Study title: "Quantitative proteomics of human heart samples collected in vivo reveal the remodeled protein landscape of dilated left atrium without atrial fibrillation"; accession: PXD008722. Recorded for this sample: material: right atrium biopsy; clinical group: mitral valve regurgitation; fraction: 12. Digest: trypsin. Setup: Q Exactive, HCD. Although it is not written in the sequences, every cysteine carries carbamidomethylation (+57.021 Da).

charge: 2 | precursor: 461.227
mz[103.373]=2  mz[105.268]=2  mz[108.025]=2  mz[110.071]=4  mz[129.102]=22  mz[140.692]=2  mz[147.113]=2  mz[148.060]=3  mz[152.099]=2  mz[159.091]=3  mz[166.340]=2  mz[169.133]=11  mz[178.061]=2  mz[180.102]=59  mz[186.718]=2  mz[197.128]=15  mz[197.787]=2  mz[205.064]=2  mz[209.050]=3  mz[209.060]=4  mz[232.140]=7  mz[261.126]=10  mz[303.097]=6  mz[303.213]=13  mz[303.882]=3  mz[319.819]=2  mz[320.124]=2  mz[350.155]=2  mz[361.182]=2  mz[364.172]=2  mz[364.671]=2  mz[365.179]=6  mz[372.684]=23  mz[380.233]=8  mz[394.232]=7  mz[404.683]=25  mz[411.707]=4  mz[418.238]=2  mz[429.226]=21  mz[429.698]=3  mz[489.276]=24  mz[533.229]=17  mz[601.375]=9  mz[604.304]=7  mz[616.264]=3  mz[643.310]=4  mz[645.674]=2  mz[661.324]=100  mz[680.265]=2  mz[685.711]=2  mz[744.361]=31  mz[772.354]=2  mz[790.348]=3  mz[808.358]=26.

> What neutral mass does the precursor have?
The neutral mass is 920.439 Da, from (m/z − 1.00728) × 2.

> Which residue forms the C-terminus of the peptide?
Lysine, written K.

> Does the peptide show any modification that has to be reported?
Yes, the peptide is modified: oxidation on M2.

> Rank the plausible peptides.
IM(ox)GDADRK 0.99

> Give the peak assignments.
129.102	y1-18
147.113	y1
197.128	b2-64
205.064	internal-M(ox)G
261.126	b2
303.213	y2
372.684	y7-64(2+)
404.683	y7(2+)
418.238	y3
429.226	p-64(2+)
489.276	y4
604.304	y5
643.310	y6-18
661.324	y6
744.361	y7-64
790.348	y7-18
808.358	y7

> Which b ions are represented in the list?
b2.

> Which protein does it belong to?
Nuclease EXOG, mitochondrial (EXOG, Q9Y2C4), residues 103 to 110.

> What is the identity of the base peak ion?
m/z 661.324 is assigned as y6, that is, the last 6 residues (GDADRK), charge 1+.